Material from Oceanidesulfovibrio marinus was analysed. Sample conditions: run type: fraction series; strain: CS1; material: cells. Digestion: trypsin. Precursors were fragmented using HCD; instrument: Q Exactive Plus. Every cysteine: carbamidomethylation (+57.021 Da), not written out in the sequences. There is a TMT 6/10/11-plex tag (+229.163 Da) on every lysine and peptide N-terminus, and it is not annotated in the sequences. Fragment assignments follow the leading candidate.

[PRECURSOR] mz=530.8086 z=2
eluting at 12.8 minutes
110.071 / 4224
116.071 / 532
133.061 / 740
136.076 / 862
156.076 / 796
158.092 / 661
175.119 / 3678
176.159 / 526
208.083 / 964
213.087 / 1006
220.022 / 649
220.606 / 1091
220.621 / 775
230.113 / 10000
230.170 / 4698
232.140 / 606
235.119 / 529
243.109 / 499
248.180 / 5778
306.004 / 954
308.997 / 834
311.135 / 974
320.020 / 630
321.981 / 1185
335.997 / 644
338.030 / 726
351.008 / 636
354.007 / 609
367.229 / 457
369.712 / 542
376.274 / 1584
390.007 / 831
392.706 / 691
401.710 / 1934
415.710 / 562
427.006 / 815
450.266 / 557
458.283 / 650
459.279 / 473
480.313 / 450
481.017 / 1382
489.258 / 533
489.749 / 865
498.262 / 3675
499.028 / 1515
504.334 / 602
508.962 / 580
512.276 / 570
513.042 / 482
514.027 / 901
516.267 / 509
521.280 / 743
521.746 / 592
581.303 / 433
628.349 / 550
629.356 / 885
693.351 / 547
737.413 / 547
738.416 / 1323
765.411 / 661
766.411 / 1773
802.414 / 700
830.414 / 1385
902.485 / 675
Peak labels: imm(H) (110.071), imm(Y) (136.076), y1-NH3 (158.092), y1 (175.119), intact tag (230.170), y2 (232.140), b1 (367.229), b2 (480.313), y5 (581.303)
Putative peptide: HLVYSGR
Reliability: tentative